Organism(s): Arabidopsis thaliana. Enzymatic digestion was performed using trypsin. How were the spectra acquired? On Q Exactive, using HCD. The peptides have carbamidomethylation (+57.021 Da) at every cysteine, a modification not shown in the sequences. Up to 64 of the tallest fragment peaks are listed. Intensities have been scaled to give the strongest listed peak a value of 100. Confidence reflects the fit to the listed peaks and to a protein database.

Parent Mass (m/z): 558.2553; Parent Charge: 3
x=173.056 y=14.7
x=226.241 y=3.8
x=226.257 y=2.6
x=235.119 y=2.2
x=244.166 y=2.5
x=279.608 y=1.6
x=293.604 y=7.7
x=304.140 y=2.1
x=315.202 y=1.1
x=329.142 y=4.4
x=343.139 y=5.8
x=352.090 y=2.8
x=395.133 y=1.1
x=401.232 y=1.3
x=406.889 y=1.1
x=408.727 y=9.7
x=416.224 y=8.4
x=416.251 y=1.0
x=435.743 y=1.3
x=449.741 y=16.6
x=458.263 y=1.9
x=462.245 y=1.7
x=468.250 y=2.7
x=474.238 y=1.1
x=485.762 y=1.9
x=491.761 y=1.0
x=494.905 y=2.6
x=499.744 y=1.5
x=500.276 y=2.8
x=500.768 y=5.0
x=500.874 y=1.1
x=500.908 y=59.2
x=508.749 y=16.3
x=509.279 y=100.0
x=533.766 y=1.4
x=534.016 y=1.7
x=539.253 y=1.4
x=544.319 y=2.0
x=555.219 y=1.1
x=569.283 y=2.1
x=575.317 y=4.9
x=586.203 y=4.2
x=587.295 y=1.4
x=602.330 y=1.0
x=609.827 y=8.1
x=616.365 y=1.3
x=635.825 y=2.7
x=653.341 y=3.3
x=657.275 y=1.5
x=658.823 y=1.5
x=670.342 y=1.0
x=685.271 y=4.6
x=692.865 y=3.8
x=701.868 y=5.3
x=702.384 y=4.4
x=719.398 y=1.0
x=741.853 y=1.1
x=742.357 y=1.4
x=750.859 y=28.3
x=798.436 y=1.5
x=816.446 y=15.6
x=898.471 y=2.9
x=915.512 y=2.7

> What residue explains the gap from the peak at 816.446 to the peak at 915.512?
The difference is 99.066, which corresponds to valine (V), residue mass 99.068.

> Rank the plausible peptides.
* GDPSS(+79.97)PHVPEESVKK (highly likely, 90%)

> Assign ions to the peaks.
173.06 (b2) | 315.20 (internal-SVK) | 352.09 (internal-PSS(+79.97)) | 408.73 (y7 2+) | 458.26 (y8 2+) | 500.91 (y13 3+) | 539.25 (y14 3+) | 575.32 (y10 2+) | 586.20 (internal-PSS(+79.97)PH) | 609.83 (y11-H3PO4 2+) | 653.34 (y12-H3PO4 2+) | 658.82 (y11 2+) | 670.34 (internal-PEESVK) | 685.27 (internal-PSS(+79.97)PHV) | 701.87 (y13-H3PO4 2+) | 719.40 (y6) | 741.85 (y13-H2O 2+) | 742.36 (y13-H2O 2+ isotope) | 750.86 (y13 2+) | 798.44 (y7-H2O) | 816.45 (y7) | 915.51 (y8)